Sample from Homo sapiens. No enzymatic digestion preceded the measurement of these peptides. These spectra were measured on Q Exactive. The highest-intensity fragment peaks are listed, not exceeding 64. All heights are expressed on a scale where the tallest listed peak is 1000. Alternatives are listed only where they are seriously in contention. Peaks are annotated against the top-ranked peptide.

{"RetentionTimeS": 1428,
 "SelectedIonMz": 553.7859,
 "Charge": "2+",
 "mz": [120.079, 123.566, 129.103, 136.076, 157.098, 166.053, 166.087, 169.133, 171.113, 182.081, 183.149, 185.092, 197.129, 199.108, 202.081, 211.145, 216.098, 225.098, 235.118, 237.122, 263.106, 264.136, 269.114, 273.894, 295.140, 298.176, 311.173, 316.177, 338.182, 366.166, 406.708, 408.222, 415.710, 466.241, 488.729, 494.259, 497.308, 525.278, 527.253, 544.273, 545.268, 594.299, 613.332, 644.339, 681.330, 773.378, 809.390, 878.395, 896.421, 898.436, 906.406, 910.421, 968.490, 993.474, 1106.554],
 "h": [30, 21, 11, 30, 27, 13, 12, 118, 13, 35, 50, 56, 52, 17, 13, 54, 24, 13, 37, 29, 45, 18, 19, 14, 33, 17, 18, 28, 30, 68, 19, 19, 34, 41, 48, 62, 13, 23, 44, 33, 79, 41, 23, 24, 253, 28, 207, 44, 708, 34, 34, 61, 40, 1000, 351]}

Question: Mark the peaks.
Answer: 136.076 (imm Y); 157.098 (int. PS-CO); 182.081 (y1); 183.149 (a2); 185.092 (int. PS); 211.145 (b2); 216.098 (int. SQ); 298.176 (b3); 338.182 (y2); 408.222 (b4-H2O); 466.241 (y3); 488.729 (y8-NH3++); 545.268 (precursor-NH3++); 594.299 (y4); 681.330 (y5); 809.390 (y6); 896.421 (y7); 993.474 (y8); 1106.554 (precursor)

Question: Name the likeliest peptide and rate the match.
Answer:
  LPSQSQQRY - 0.99

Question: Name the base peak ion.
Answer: It is y8 at m/z 993.474: the last 8 residues (PSQSQQRY), charge 1+.